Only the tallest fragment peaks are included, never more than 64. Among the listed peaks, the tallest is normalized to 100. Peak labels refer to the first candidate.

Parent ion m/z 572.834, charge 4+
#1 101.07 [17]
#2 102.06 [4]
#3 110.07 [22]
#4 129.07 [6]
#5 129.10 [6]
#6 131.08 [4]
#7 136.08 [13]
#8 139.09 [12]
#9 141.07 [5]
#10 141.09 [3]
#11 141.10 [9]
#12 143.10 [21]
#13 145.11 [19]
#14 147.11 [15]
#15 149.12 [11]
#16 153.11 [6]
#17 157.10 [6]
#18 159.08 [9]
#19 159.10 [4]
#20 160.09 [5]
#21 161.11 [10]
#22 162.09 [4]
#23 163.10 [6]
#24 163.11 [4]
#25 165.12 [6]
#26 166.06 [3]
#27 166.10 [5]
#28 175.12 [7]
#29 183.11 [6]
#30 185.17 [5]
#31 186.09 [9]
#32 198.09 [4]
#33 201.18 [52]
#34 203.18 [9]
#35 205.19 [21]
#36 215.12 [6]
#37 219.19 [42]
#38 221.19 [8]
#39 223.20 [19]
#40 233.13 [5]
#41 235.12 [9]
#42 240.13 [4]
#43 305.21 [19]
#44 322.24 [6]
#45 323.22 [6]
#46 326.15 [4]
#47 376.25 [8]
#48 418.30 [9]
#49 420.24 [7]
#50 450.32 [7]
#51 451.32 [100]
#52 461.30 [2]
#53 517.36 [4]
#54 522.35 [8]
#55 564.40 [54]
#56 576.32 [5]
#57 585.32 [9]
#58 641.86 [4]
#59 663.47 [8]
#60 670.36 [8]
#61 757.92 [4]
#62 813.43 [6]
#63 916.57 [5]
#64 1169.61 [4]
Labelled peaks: 451.32 -> y(1), 564.40 -> y(2), 663.47 -> y(3), 420.24 -> b(1), 1169.61 -> b(7), 585.32 -> b(7)^2, 641.86 -> b(8)^2, 670.36 -> b(9)^2, 813.43 -> b(12)^2, 101.07 -> immonium Q, 305.21 -> whole tag
What it could be:
- [iTRAQ8plex]-DRPFTFTLGTGQVIK[iTRAQ8plex]: confident
Modified residues: an iTRAQ 8-plex tag on the N-terminus and an iTRAQ 8-plex tag on K15; Theoretical neutral mass: 2287.3150 Da; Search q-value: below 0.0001; Source protein: peptidylprolyl isomerase (A0A3Q1FBZ1); Location: 69-83; Species: Acanthochromis polyacanthus; Order not fixed by the main ion series: R2-T7, T10-Q12

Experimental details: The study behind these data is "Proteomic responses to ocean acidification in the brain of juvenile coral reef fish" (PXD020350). The sample was prepared from Acanthochromis polyacanthus. Conditions of this sample: material: whole brain; time: juvenile, 5 weeks old; extract: protein, tryptic peptides, SCX fractionated; mixed channels: control and elevated CO2 (short-term, long-term, inter-generational) for sensitive and tolerant parental phenotypes. The proteins had been digested by trypsin. The measurements were made on Q Exactive HF.